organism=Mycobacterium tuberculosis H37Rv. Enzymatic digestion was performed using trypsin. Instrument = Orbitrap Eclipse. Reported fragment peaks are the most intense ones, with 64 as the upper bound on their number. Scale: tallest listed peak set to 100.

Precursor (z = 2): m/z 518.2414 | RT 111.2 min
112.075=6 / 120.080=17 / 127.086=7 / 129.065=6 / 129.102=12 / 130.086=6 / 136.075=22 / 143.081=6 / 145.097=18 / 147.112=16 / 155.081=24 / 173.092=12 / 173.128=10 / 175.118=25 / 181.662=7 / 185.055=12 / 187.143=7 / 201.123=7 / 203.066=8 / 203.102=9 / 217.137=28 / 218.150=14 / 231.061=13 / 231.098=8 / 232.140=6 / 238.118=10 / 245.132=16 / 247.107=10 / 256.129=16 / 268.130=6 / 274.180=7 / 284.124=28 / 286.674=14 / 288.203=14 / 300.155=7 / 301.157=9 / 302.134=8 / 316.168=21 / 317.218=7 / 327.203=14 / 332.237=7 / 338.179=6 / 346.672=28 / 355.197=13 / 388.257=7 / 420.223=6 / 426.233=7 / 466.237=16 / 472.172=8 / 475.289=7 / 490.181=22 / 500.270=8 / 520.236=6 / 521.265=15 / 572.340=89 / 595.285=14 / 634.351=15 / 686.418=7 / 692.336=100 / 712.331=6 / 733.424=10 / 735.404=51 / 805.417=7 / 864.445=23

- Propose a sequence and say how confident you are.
  DDLPEQYR
How sure: 99%
Runners-up: none found

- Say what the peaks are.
  * 136.075 = imm Y
* 175.118 = y1
* 203.066 = a2
* 231.061 = b2
* 338.179 = y2
* 346.672 = y5^2
* 466.237 = y3
* 595.285 = y4
* 692.336 = y5
* 805.417 = y6

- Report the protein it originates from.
  Thioredoxin-like reductase Rv2466c (Rv2466c, O53193), residues 55 to 62.